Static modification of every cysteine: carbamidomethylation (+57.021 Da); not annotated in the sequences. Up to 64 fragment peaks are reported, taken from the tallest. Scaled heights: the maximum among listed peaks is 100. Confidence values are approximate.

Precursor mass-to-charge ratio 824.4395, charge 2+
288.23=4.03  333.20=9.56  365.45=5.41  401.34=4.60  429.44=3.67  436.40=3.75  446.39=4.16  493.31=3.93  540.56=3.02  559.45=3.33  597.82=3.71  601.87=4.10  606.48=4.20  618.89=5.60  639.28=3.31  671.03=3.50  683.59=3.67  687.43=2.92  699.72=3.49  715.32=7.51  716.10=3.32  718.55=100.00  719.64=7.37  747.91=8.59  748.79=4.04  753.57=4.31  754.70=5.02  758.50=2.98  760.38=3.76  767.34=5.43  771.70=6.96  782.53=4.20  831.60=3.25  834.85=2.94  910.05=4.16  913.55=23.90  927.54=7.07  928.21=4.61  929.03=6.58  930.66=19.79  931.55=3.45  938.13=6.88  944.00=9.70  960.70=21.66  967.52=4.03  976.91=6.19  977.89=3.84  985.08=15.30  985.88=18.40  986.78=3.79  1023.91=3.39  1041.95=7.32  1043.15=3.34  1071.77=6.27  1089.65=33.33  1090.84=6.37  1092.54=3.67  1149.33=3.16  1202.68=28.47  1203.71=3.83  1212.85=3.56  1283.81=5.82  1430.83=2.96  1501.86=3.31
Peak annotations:
- y3, 365.45
- y4, 436.40
- y5, 493.31
- y7, 718.55
- y8, 831.60
- y9, 960.70
- y10, 1089.65
- y11, 1202.68
- b3, 333.20
- b4, 446.39
- b5, 559.45
- b8, 930.66
- b11, 1212.85
- b12, 1283.81
- b13, 1430.83
- b14, 1501.86
- y10-H2O, 1071.77
- b4-NH3, 429.44
- b8-NH3, 913.55
- y7 isotope, 719.64
- b8 isotope, 931.55
- y10 isotope, 1090.84
- y11 isotope, 1203.71
Call: ANFLIEELPQGAFAK
Confidence: 0.99
Lower-ranked matches: none
Mods: none; Molecular formula: C77H118N18O22; Calculated monoisotopic mass: 1646.8668 Da; Error: -1.4 ppm; Matched intensity: 59%; Source protein: Protein lingerer (lig, Q86S05); Location: 118-132; Cleavage: one end was not made by the enzyme; Order not fixed by the main ion series: A1-F3, P9-Q10

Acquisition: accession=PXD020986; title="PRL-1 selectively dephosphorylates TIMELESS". Organism(s): Drosophila melanogaster. The sample was digested using trypsin. The measurements used LTQ Orbitrap Elite as the mass spectrometer and CID for fragmentation. Fragment tolerance: 0.5 m/z.